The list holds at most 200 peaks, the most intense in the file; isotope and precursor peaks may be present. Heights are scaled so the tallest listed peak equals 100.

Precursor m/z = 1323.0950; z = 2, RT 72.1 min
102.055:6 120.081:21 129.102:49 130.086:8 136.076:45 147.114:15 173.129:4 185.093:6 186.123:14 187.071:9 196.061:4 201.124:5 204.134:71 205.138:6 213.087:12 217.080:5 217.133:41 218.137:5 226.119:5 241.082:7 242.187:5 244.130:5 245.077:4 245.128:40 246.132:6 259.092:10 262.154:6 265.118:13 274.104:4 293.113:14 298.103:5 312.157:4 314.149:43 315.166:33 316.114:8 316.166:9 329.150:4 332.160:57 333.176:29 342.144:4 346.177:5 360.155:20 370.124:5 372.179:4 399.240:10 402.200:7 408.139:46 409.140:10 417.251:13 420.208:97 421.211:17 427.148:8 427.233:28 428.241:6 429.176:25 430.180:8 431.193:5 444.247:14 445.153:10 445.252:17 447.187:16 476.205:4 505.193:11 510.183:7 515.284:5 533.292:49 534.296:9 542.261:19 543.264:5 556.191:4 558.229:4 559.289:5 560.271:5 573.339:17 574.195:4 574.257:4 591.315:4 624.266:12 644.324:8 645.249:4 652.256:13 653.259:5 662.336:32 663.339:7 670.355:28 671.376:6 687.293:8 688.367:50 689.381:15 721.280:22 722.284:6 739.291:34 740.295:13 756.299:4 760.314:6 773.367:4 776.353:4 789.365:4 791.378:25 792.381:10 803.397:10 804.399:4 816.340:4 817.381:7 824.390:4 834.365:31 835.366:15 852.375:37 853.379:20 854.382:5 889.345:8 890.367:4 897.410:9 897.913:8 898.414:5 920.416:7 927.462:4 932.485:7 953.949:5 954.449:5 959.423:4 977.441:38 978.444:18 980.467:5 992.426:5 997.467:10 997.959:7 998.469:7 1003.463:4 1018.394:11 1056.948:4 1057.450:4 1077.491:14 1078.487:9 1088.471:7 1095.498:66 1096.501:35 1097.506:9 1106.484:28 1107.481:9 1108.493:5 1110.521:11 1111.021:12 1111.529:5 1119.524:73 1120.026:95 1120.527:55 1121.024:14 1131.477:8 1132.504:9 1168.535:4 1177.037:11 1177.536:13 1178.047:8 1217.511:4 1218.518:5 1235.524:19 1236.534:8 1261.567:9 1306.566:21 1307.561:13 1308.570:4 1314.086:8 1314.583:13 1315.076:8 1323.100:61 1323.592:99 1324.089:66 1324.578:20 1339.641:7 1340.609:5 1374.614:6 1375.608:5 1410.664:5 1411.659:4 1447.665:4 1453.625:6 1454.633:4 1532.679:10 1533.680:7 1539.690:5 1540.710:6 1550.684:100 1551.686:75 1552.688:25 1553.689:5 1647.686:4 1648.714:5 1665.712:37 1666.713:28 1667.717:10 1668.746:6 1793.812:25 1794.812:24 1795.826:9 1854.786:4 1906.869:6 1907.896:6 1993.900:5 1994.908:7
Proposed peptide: YEDPFSIKDPFAEEGEEELSEGK
Estimated confidence: confident, 99%
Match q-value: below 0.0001
Organism: Drosophila melanogaster
Measured neutral mass: 2644.175 Da
Residues the ladder does not order: Y1-E2
Peaks accounted for: 1550.684 y14; 1323.592 precursor^2 iso1; 420.208 y4; 1120.026 y20^2 iso1; 1551.686 y14 iso1; 1119.524 y20^2; 204.134 y2; 1095.498 b9; 1324.089 precursor^2 iso2; 1323.100 precursor^2; 332.160 internal PFS; 1120.527 y20^2 iso2; 688.367 internal PFSIKD; 129.102 y1-H2O; 533.292 y5; 408.139 b3; 136.076 imm(Y); 314.149 internal PFS-H2O; 217.133 internal PF-CO; 245.128 internal PF; 977.441 y9; 1665.712 y15; 852.375 b7; 1096.501 b9 iso1; 739.291 b6; 315.166 y3-H2O; 662.336 y6; 834.365 b7-H2O; 333.176 y3; 1106.484 y10; 1666.713 y15 iso1; 1793.812 y16; 791.378 y7; 1552.688 y14 iso2; 1794.812 y16 iso1; 721.280 b6-H2O; 120.081 imm(F); 1306.566 y12; 853.379 b7 iso1; 360.155 internal DPF; 1235.524 y11; 978.444 y9 iso1; 421.211 y4 iso1; 573.339 internal PFSIK; 447.187 internal DPFS; 147.114 y1; 835.366 b7-H2O iso1; 186.123 y2-H2O; 293.113 b2; 444.247 internal SIKD; 1077.491 b9-H2O; 1121.024 y20^2 iso3; 740.295 b6 iso1; 1314.583 precursor-H2O^2 iso1; 1307.561 y12 iso1; 265.118 a2; 1177.536 y21^2 iso1; 652.256 b5; 1111.021 y20-H2O^2 iso1; 624.266 a5; 213.087 internal DP; 1110.521 y20-H2O^2; 505.193 b4; 1177.037 y21^2; 259.092 internal EE; 792.381 y7 iso1; 997.467 y18^2; 1667.717 y15 iso2; 445.153 internal EEGE; 1532.679 y14-H2O; 409.140 b3 iso1; 1107.481 y10 iso1; 1078.487 b9-H2O iso1; 534.296 y5 iso1; 187.071 internal EG; 316.166 internal PFA; 1097.506 b9 iso2; 1795.826 y16 iso2; 897.410 y16^2; 130.086 y1-NH3; 1315.076 precursor-H2O^2 iso2; 1178.047 y21^2 iso2; 1236.534 y11 iso1; 1314.086 precursor-H2O^2; 316.114 internal EEG; 897.913 y16^2 iso1; 644.324 y6-H2O; 997.959 y18^2 iso1; 663.339 y6 iso1; 241.082 internal EE-H2O; 402.200 y4-H2O; 1088.471 y10-H2O; 1533.680 y14-H2O iso1; 998.469 y18^2 iso2; 920.416 y8; 1453.625 y13; 1668.746 b14; 722.284 b6-H2O iso1; 102.055 imm(E); 246.132 internal PF iso1; 185.093 internal DP-CO; 205.138 y2 iso1; 1539.690 b13; 217.080 internal SE; 1410.664 b12; 653.259 b5 iso1; 1111.529 y20-H2O^2 iso2; 954.449 y17^2 iso1; 298.103 internal EEG-H2O; 201.124 internal SI; 244.130 internal KD; 515.284 y5-H2O; 218.137 internal PF-CO iso1; 980.467 b8; 1108.493 y10 iso2; 431.193 internal DPFA; 1553.689 y14 iso3; 992.426 b17^2; 242.187 internal IK; 1218.518 y11-H2O iso1; 854.382 b7 iso2; 953.949 y17^2; 898.414 y16^2 iso2; 245.077 internal ED; 1056.948 b18^2; 173.129 internal SI-CO; 959.423 y9-H2O; 1411.659 b12 iso1; 1168.535 y21-NH3^2; 773.367 y7-H2O; 1308.570 y12 iso2; 274.104 internal SEG; 1057.450 b18^2 iso1; 1217.511 y11-H2O; 1647.686 y15-H2O; 1454.633 y13 iso1

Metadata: Species of origin: Drosophila melanogaster. enzyme=trypsin. The measurements used Q Exactive as the mass spectrometer and HCD for fragmentation.